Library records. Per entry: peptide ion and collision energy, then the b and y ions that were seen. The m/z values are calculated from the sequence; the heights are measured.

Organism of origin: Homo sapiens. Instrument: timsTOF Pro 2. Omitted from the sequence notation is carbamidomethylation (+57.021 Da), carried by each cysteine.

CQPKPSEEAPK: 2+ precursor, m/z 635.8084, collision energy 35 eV
289.0965(97) b2
315.2027(57) y3
386.1493(94) b3
444.2453(17) y4
573.2878(84) y5
611.2970(16) b5
660.3199(38) y6
757.3727(75) y7
827.3716(19) b7
885.4677(40) y8
982.5204(100) y9
1027.4513(21) b9

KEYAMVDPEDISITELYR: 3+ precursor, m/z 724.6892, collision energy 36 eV
258.1448(12) b2
338.1823(28) y2
419.1942(21) b7++
421.2082(46) b3
451.2664(14) y3
492.2453(49) b4
580.3090(39) y4
589.7554(31) b10++
623.2858(7) b5
668.3432(14) y11++
681.3566(50) y5
722.3542(39) b6
746.3554(14) b13++
794.4407(20) y6
796.8793(31) b14++
837.3811(55) b7
881.4727(100) y7
934.4339(6) b8
994.5568(26) y8
1063.4764(34) b9
1109.5837(28) y9
1178.5034(35) b10
1238.6263(7) y10
1291.5875(41) b11
1335.6791(7) y11

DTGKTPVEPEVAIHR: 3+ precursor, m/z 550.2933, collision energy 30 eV
248.6532(3) y4++
298.1874(8) y5++
300.6530(7) b6++
312.1779(16) y2
362.7086(8) y6++
402.1983(8) b4
411.2350(47) y7++
414.7085(6) b8++
425.2619(28) y3
463.2349(6) b9++
475.7563(7) y8++
496.2990(100) y4
503.2460(40) b5
525.2905(5) y9++
527.7562(1) b10++
573.8170(5) y10++
577.2904(2) b11++
595.3674(79) y5
600.2988(11) b6
624.3408(8) y11++
669.3510(2) b13++
688.3882(2) y12++
699.3672(22) b7
716.8990(5) y13++
724.4100(52) y6
821.4628(79) y7
828.4098(21) b8
950.5054(6) y8
1049.5739(1) y9
1054.5051(4) b10
1146.6266(3) y10
1153.5735(2) b11
1224.6107(3) b12
1247.6743(1) y11

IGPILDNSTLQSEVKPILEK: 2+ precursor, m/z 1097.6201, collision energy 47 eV
389.2395(53) y3
494.3337(67) b5
599.3763(100) y5
609.3607(14) b6
727.4713(64) y6
955.5823(15) y8
1042.6143(21) y9
1152.6259(38) b11
1170.6729(14) y10
1384.8046(18) y12
1467.7689(28) b14
1585.8795(17) y14

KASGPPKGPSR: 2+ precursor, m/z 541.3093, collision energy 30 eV
287.1714(17) b3
344.1928(44) b4
359.2037(19) y3
416.2252(39) y4
441.2456(7) b5
544.3202(30) y5
641.3729(32) y6
666.3933(42) b7
723.4148(17) b8
738.4257(40) y7
795.4471(63) y8
882.4792(100) y9
907.4996(7) b10
953.5163(20) y10

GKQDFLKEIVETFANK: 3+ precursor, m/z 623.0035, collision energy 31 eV
261.1557(100) y2
314.1823(74) b3
332.1928(68) y3
409.2320(49) b7++
473.7533(90) b8++
479.2613(67) y4
530.2953(96) b9++
576.2776(61) b5
580.3090(64) y5
589.8244(39) y10++
644.3508(67) b11++
646.3665(49) y11++
689.3617(52) b6
694.8746(16) b12++
709.3515(93) y6
768.4089(78) b13++
777.4141(42) y13++
808.4199(19) y7
817.4567(59) b7
841.4434(59) y14++
921.5040(48) y8
1050.5466(16) y9
1059.5834(33) b9

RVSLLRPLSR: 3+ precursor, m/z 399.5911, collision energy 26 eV
262.1510(100) y2
285.1921(20) b5++
343.2088(28) b3
363.2427(51) b6++
375.2350(32) y3
427.7822(11) y7++
456.2929(37) b4
468.3111(21) b8++
471.2982(26) y8++
472.2878(92) y4
511.8271(38) b9++
520.8324(76) y9++
569.3770(65) b5
822.5308(24) b7

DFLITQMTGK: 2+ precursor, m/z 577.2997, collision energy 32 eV
263.1026(71) b2
305.1819(79) y3
376.1867(15) b3
436.2224(100) y4
564.2810(28) y5
590.3184(72) b5
665.3287(62) y6
778.4128(54) y7
891.4968(90) y8

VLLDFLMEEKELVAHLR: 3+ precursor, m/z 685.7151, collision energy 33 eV
288.2030(36) y2
425.2619(33) y3
441.2708(35) b4
496.2990(15) y4
708.4515(100) y6
837.4941(19) y7
865.4507(43) y14++
965.5891(38) y8

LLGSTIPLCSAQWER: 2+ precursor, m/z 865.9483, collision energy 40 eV
284.1969(39) b3
304.1616(25) y2
371.2289(43) b4
472.2766(46) b5
490.2408(12) y3
585.3607(93) b6
618.2994(15) y4
689.3365(37) y5
776.3686(6) y6
795.4975(15) b8
936.3992(20) y7
1042.5602(24) b10
1049.4833(6) y8
1146.5360(100) y9
1259.6201(24) y10
1360.6678(6) y11
1427.7351(27) b13
1504.7213(6) y13

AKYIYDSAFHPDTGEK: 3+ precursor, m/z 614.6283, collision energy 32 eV
363.2027(34) b3
392.1852(27) y7++
434.2245(23) y4
476.2867(27) b4
501.2380(20) y9++
544.7540(29) y10++
549.2515(12) y5
602.2675(41) y11++
639.3501(8) b5
646.3043(71) y6
647.3168(9) b11++
683.7991(100) y12++
740.3412(20) y13++
783.3632(42) y7
821.8728(62) y14++
841.4091(23) b7
885.9203(23) y15++
912.4462(16) b8
930.4316(34) y8
1001.4687(8) y9
1059.5145(45) b9
1088.5007(19) y10
1196.5735(8) b10
1203.5277(42) y11
1366.5909(67) y12

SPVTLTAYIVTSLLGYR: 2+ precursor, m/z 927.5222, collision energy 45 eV
708.4039(63) y6
908.5200(100) y8
1184.6674(22) y10
1255.7045(52) y11
1570.8839(63) y14

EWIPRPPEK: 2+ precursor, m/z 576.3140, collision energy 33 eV
316.1292(41) b2
373.2082(69) y3
470.2609(100) y4
626.3621(51) y5
723.4148(88) y6
836.4988(15) y7
1022.5782(7) y8

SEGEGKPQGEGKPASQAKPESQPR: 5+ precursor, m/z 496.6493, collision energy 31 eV
272.1717(28) y2
487.2623(100) y4
599.8124(15) y11++
616.3049(60) y5
648.3387(12) y12++
713.3577(97) y6
841.4526(62) y7
912.4897(24) y8
1040.5483(37) y9
1198.6174(12) y11
1295.6703(38) y12